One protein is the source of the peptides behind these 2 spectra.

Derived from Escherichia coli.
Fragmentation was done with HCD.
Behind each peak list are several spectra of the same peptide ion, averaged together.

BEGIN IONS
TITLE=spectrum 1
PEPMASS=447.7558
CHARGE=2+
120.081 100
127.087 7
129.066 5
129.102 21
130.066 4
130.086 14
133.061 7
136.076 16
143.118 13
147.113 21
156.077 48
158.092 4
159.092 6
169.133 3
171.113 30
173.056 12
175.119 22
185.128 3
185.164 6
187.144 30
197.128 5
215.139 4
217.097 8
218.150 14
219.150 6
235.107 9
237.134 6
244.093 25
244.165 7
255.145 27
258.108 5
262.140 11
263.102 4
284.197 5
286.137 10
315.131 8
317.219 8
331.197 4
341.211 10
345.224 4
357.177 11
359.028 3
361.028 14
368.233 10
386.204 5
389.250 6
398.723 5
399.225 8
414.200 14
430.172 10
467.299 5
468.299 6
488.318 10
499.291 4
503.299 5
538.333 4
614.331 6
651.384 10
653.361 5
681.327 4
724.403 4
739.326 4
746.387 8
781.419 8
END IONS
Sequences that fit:
  LGADAVIVH (0.99)
Labelled peaks: y1 156.08 | y2 255.15 | y3 368.23 | y4 467.30 | y5 538.33 | y6 653.36 | y7 724.40 | y8 781.42 | b2 171.11 | b4 357.18 | y2-H2O 237.13 | a2 143.12 | internal GAD 244.09 | internal ADA 258.11 | internal AVI 284.20 | internal DAV 286.14 | internal GADA 315.13 | internal DAVI 399.23

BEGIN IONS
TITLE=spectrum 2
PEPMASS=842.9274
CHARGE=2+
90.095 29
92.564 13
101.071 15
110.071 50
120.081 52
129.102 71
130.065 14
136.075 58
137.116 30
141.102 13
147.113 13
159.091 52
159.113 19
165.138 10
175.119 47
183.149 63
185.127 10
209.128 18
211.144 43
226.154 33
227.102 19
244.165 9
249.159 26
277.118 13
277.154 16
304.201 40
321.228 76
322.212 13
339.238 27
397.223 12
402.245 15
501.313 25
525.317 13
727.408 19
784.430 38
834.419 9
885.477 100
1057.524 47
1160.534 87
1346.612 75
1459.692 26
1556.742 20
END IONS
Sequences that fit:
  KPLWCGDTGPEVVQR (0.99)
Labelled peaks: y1 175.12 | y3 402.25 | y4 501.31 | y6 727.41 | y7 784.43 | y8 885.48 | y10 1057.52 | y11 1160.53 | y12 1346.61 | y13 1459.69 | y14 1556.74 | b2 226.15 | b3 339.24 | b4 525.32 | b2-NH3 209.13 | b3-H2O 321.23 | b3-NH3 322.21 | precursor-NH3 2+ 834.42 | internal PL-CO 183.15 | internal PL 211.14 | internal PE 227.10 | internal PLW 397.22 | imm(Q) 101.07 | imm(W) 159.09

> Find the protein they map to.
GTP cyclohydrolase 1 type 2 homolog (ybgI, P0AFP6).

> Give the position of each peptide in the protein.
LGADAVIVH (55-63), KPLWCGDTGPEVVQR (153-167).

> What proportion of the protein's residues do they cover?
Residue count: 24 covered of 247 total (10%).